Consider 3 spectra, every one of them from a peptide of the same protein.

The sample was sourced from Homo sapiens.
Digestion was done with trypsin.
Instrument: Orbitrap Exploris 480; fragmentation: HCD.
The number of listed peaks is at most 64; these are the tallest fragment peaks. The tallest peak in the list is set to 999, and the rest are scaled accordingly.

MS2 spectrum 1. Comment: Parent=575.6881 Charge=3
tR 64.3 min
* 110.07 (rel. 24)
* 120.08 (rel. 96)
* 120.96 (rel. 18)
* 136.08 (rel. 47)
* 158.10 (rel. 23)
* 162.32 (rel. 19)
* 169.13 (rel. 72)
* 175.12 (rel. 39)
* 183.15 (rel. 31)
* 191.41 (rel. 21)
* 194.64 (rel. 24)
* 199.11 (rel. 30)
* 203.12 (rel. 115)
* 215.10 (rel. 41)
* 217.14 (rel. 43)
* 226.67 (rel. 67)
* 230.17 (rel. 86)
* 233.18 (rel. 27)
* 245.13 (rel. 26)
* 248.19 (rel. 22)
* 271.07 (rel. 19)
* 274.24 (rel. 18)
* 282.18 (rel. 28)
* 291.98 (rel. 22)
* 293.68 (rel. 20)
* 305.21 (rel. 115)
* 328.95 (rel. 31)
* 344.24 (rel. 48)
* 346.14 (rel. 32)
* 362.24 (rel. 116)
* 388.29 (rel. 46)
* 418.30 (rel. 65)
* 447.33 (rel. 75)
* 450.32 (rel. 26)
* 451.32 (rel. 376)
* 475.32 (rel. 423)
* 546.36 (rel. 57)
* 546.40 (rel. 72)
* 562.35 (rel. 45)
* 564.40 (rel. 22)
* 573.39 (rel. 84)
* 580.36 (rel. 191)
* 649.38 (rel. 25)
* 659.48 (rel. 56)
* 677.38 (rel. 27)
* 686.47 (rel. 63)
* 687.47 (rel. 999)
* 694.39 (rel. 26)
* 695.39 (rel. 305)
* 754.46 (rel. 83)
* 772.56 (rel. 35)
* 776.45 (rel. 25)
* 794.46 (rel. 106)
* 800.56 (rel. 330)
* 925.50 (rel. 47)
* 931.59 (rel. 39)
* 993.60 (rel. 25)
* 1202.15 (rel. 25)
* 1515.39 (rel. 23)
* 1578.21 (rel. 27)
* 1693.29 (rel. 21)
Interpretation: (tmtpro)-GIVILMVDEK(tmtpro) (confidence 99%)
Fragment ions:
451.32 → y1
580.36 → y2
695.39 → y3
794.46 → y4
925.50 → y5
362.24 → b1
475.32 → b2
687.47 → b4
800.56 → b5
931.59 → b6
562.35 → y2-H2O
677.38 → y3-H2O
776.45 → y4-H2O
447.33 → a2
546.40 → a3
659.48 → a4
772.56 → a5
215.10 → int(VD)
217.14 → int(LM-CO)
245.13 → int(LM)
346.14 → int(MVD)
305.21 → tag ion

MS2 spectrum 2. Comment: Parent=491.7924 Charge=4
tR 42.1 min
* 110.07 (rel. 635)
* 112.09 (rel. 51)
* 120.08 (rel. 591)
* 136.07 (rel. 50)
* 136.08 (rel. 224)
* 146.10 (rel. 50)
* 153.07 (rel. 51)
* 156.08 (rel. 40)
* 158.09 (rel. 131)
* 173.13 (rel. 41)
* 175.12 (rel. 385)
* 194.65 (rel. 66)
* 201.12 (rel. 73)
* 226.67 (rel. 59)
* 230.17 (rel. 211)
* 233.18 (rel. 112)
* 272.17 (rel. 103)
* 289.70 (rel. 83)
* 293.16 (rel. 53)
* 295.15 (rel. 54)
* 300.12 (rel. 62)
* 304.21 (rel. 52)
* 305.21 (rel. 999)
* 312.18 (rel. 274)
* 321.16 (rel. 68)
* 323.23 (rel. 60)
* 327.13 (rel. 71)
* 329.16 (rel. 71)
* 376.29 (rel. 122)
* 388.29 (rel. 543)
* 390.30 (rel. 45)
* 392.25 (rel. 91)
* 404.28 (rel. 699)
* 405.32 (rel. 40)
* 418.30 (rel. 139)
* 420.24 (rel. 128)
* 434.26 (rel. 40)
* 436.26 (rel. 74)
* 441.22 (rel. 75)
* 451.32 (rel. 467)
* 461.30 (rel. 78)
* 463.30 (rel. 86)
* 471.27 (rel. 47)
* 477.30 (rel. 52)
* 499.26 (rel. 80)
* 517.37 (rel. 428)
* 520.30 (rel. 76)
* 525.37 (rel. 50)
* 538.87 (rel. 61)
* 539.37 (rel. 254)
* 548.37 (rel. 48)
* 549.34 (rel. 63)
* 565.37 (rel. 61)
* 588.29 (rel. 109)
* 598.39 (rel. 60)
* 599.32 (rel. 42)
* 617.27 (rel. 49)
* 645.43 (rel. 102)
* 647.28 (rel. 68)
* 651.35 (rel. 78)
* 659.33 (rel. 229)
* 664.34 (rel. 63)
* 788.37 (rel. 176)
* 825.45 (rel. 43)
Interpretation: (tmtpro)-VIQK(tmtpro)VEAFEHR (confidence 99%)
Fragment ions:
175.12 → y1
312.18 → y2
441.22 → y3
588.29 → y4
659.33 → y5
788.37 → y6
404.28 → b1
517.37 → b2
645.43 → b3
539.37 → b4++
158.09 → y1-NH3
295.15 → y2-NH3
376.29 → a1
110.07 → imm H
112.09 → imm R-NH3
120.08 → imm F
305.21 → tag ion

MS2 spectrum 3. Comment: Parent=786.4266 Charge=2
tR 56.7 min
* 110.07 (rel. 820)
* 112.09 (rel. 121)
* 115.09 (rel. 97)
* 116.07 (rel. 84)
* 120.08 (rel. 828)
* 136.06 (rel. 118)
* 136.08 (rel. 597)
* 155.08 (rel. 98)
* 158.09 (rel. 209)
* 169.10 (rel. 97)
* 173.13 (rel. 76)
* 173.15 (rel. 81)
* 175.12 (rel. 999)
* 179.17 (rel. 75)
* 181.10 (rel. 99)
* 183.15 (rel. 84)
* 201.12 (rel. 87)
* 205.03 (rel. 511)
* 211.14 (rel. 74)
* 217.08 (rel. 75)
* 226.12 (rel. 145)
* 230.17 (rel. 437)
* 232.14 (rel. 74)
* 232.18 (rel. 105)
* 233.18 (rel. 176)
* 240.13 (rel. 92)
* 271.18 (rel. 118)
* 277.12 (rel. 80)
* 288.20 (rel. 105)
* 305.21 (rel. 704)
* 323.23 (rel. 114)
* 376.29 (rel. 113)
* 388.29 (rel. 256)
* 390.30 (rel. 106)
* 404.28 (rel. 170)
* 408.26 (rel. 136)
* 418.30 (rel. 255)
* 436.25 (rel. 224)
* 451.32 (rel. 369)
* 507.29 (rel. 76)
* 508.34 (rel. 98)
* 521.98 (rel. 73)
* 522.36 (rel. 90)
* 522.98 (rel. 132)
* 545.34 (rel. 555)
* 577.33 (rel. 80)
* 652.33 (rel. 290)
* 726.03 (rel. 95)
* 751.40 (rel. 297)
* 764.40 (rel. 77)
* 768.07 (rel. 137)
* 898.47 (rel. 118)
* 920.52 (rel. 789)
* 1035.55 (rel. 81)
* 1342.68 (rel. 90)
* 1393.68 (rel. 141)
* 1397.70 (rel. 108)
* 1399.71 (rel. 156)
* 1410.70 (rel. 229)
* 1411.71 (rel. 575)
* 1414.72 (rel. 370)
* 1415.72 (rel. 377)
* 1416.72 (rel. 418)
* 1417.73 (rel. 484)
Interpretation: (tmtpro)-MTDVFEGSIIR (confidence 99%)
Fragment ions:
175.12 → y1
288.20 → y2
545.34 → y5
920.52 → y8
1035.55 → y9
436.25 → b1
652.33 → b3
751.40 → b4
898.47 → b5
158.09 → y1-NH3
271.18 → y2-NH3
408.26 → a1
112.09 → imm R-NH3
120.08 → imm F
305.21 → tag ion

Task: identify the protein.
Exosome RNA helicase MTR4 (MTREX, P42285).

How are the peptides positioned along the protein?
GIVILMVDEK (533-542), VIQKVEAFEHR (793-803), MTDVFEGSIIR (985-995).

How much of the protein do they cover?
3% of the protein: 32 of 1042 residues.